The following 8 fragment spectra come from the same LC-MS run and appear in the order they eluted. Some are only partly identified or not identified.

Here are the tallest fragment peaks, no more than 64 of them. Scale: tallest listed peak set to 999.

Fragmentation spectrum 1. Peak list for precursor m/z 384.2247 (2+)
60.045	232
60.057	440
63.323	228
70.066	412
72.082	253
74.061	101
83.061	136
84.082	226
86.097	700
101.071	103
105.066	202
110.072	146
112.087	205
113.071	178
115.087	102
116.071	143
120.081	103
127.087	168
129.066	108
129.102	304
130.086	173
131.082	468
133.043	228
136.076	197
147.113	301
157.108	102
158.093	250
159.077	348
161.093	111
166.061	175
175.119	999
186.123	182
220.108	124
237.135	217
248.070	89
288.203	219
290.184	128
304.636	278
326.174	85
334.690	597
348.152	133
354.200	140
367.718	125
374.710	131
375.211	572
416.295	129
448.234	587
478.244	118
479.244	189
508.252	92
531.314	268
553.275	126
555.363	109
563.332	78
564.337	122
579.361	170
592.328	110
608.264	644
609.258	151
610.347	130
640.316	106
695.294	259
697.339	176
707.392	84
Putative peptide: VHN(deam)GVIK - 60%
Observed mass: 766.435 Da
Marked peaks:
72.082 → Imm-V
84.082 → Imm-K-NH3
86.097 → Imm-L/I
110.072 → Imm-H
129.102 → y1-H2O
130.086 → y1-NH3
147.113 → y1
237.135 → b2
326.174 → y6-NH3^2
334.690 → y6^2
508.252 → b5
531.314 → y5

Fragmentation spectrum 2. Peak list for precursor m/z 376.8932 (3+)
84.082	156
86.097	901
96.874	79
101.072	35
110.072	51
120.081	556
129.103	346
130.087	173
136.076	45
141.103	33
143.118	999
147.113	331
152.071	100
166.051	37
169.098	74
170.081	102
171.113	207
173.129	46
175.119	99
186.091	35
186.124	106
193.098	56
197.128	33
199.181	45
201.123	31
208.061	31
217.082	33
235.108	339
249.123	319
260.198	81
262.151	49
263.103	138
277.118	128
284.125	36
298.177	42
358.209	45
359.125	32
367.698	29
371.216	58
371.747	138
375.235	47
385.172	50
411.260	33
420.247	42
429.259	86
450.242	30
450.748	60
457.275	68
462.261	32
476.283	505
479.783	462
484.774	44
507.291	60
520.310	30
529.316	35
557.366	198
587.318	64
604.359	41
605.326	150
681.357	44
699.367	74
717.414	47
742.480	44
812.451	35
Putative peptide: AVTDK(cam)PSIIK - 75%
Observed mass: 1127.658 Da
Marked peaks:
84.082 → Imm-K-NH3
86.097 → Imm-L/I
129.103 → y1-H2O
130.087 → y1-NH3
143.118 → a2
147.113 → y1
171.113 → b2
173.129 → internal-VT-CO
201.123 → internal-VT
217.082 → internal-TD
260.198 → y2
298.177 → internal-PSI
371.216 → precursor-NH3^3
371.747 → y6^2
411.260 → internal-PSII
429.259 → y7^2
479.783 → y8^2
520.310 → y9-H2O^2
529.316 → y9^2
557.366 → y5
742.480 → y6

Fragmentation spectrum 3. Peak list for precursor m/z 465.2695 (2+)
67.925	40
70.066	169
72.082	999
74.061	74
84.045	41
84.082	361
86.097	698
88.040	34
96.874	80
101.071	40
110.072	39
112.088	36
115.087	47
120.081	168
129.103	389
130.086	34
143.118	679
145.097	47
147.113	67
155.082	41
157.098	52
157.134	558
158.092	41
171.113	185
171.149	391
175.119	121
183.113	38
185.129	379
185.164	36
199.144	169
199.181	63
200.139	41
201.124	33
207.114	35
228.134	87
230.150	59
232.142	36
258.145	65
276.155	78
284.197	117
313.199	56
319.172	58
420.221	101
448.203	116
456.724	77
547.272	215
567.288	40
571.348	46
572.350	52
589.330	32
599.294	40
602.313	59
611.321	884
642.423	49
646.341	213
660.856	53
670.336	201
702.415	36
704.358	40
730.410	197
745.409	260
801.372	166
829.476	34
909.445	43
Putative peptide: AIVVVGN(deam)EK - 98%
Mods: deamidation on N7
Molecular formula: C41H72N10O14
Observed mass: 928.524 Da
Marked peaks:
72.082 → Imm-V
84.045 → Imm-E-H2O
84.082 → Imm-K-NH3
86.097 → Imm-L/I
129.103 → y1-H2O
130.086 → y1-NH3
147.113 → y1
157.134 → a2
185.129 → b2
258.145 → y2-H2O
276.155 → y2
284.197 → b3
448.203 → y4
547.272 → y5
646.341 → y6
745.409 → y7

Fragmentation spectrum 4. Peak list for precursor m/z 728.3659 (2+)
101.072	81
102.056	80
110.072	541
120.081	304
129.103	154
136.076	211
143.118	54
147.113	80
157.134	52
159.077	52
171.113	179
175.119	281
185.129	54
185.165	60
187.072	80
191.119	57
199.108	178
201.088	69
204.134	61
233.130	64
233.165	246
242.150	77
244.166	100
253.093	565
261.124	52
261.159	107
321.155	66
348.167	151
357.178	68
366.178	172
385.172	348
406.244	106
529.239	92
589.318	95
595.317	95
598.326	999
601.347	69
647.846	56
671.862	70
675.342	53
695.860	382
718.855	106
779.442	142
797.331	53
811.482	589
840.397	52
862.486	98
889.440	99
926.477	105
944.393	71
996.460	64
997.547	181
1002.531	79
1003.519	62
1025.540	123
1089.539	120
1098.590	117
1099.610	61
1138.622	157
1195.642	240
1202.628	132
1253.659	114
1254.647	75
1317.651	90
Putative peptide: HDLYM(ox)ALSYAVR isolated at M+1 - 90%
Mods: oxidation on M5
Molecular formula: C65H99N17O19S
Observed mass: 1454.717 Da (M+1 peak)
Marked peaks:
110.072 → Imm-H
136.076 → Imm-Y
175.119 → y1
253.093 → b2
348.167 → b3-H2O
366.178 → b3
529.239 → b4
595.317 → y5
695.860 → precursor-CH4SO^2
718.855 → precursor-H2O^2
779.442 → y7
926.477 → y8
1025.540 → y9-CH4SO
1089.539 → y9
1138.622 → y10-CH4SO
1202.628 → y10
1253.659 → y11-CH4SO
1317.651 → y11

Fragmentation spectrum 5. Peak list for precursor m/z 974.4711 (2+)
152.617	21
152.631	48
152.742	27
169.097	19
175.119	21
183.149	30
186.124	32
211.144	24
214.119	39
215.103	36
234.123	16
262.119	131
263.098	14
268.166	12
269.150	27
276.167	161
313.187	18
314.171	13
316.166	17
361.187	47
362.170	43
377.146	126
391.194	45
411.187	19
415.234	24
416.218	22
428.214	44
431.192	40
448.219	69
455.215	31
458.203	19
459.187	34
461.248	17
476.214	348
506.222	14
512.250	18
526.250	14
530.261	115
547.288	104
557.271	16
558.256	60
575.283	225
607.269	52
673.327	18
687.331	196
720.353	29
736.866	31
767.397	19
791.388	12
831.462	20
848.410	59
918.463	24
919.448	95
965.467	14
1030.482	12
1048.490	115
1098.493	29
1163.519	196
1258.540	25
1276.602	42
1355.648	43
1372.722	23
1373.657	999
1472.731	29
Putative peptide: VDFNVPLN(deam)EAGAITDDTR - 99%
Mods: deamidation on N8
Molecular formula: C83H130N22O32
Observed mass: 1946.928 Da
Marked peaks:
175.119 → y1
183.149 → internal-PL-CO
186.124 → internal-NV-CO
211.144 → internal-PL
214.119 → internal-NV
215.103 → b2
234.123 → internal-FN-CO
262.119 → internal-FN
276.167 → y2
313.187 → internal-AGAI
361.187 → internal-FNV
362.170 → b3
377.146 → internal-DFN
391.194 → y3
448.219 → a4
455.215 → internal-PLN(deam)E
458.203 → b4-H2O
459.187 → b4-NH3
476.214 → b4
506.222 → y4
526.250 → internal-PLN(deam)EA
547.288 → a5
557.271 → b5-H2O
558.256 → b5-NH3
575.283 → b5
607.269 → y5
687.331 → y13^2
720.353 → y6
736.866 → y14^2
791.388 → y7
848.410 → y8
919.448 → y9
965.467 → precursor-H2O^2
1030.482 → y10-H2O
1048.490 → y10
1163.519 → y11
1276.602 → y12
1355.648 → y13-H2O
1373.657 → y13
1472.731 → y14

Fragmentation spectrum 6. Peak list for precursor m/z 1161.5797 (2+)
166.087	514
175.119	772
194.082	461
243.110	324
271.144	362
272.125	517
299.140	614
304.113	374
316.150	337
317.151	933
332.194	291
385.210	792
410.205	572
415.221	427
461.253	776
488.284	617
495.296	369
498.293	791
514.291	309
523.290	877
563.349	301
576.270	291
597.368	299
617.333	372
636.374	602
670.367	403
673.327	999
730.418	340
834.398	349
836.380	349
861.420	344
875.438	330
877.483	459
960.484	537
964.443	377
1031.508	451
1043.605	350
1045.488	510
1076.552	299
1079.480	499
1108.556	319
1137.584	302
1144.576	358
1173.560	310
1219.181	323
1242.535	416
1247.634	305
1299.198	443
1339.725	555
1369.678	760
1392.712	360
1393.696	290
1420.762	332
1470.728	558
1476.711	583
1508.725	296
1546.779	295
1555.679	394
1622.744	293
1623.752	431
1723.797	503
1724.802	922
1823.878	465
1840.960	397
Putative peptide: AAELLVTDDGAQC(cam)VFLEGVQGK isolated at M+2 - 60%; else AAELLVTDDGAQ(deam)C(cam)VFLEGVQGK isolated at M+1 - 40%
A deamidated peptide is hard to tell from a heavier isotope of the unmodified one.
Observed mass: 2321.145 Da (M+2 peak)
Marked peaks under the best match:
272.125 → b3
316.150 → internal-VTD
332.194 → y3
385.210 → b4
488.284 → y5
498.293 → b5
597.368 → b6
617.333 → y6
730.418 → y7
877.483 → y8
1247.634 → y11-NH3
1392.712 → y13
1622.744 → y15
1623.752 → y15+i
1723.797 → y16
1724.802 → y16+i

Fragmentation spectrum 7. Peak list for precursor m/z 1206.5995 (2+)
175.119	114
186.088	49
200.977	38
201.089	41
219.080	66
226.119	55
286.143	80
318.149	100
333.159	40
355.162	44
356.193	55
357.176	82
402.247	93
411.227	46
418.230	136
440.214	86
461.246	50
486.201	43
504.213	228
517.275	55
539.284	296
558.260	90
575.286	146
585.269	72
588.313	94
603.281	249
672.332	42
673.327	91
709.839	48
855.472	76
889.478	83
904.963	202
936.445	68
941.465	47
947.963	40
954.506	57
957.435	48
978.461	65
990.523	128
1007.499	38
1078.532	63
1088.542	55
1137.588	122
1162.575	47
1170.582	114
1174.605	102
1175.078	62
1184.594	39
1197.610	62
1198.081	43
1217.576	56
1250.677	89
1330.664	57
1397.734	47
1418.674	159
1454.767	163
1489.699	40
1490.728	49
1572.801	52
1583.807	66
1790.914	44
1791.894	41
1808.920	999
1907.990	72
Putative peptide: GEVAM(ox)VPQEGFLFTSTLADNLR isolated at M+1 - 99%
Mods: oxidation on M5
Molecular formula: C106H167N27O35S
Observed mass: 2411.184 Da (M+1 peak)
Marked peaks:
175.119 → y1
219.080 → internal-AM(ox)
226.119 → internal-PQ
286.143 → b3
318.149 → internal-VAM(ox)
355.162 → internal-PQE
357.176 → b4
402.247 → y3
440.214 → b5-CH4SO
486.201 → b5-H2O
504.213 → b5
517.275 → y4
539.284 → b6-CH4SO
575.286 → a6
585.269 → b6-H2O
588.313 → y5
603.281 → b6
672.332 → internal-PQEGFL
889.478 → y8
904.963 → y16^2
954.506 → y17^2
957.435 → b9
990.523 → y9
1137.588 → y10
1250.677 → y11
1397.734 → y12
1454.767 → y13
1583.807 → y14
1790.914 → y16-H2O
1791.894 → y16-NH3
1808.920 → y16
1907.990 → y17

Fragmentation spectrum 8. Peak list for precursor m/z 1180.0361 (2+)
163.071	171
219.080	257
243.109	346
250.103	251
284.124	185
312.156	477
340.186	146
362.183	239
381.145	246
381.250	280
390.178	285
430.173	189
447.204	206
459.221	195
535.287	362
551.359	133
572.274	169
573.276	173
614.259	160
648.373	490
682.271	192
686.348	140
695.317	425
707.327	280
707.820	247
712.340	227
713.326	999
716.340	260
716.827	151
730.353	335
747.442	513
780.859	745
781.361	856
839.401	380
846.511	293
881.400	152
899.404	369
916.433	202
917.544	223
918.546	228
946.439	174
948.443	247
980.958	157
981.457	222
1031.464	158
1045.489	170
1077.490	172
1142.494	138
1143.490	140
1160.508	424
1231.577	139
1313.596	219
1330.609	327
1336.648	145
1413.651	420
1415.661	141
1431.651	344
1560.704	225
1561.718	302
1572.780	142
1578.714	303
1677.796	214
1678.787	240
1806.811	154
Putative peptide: AGNFGPSVWDEGLTFVETAMSSG - 99%
Mods: none
Molecular formula: C104H151N25O36S
Observed mass: 2358.058 Da
Termini: one end was not made by the enzyme
Marked peaks:
163.071 → y2
219.080 → internal-MS
243.109 → b3
250.103 → y3
362.183 → a4
381.145 → y4
390.178 → b4
430.173 → b5-NH3
447.204 → b5
614.259 → b7-NH3
682.271 → y7
712.340 → b8-H2O
713.326 → b8-NH3
730.353 → b8
899.404 → b9-NH3
916.433 → b9
1031.464 → b10
1142.494 → b11-H2O
1143.490 → b11-NH3
1160.508 → b11
1313.596 → b13-NH3
1330.609 → b13
1413.651 → b14-H2O
1431.651 → b14
1560.704 → b15-H2O
1561.718 → b15-NH3
1578.714 → b15
1677.796 → b16
1678.787 → b16+i

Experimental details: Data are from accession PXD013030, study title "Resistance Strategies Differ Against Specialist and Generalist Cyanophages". Proteins extracted in 2% SDC with sonication, reduced, alkylated and digested twice with trypsin, desalted on C18 tips; label-free reverse-phase nanoLC (180 min gradient) on a Q Exactive Plus, positive mode, top-10 HCD. Recorded for this sample: organism: Synechococcus; treatment: cyanophage infection. The peptides come from proteins digested with trypsin. The data were collected using HCD fragmentation.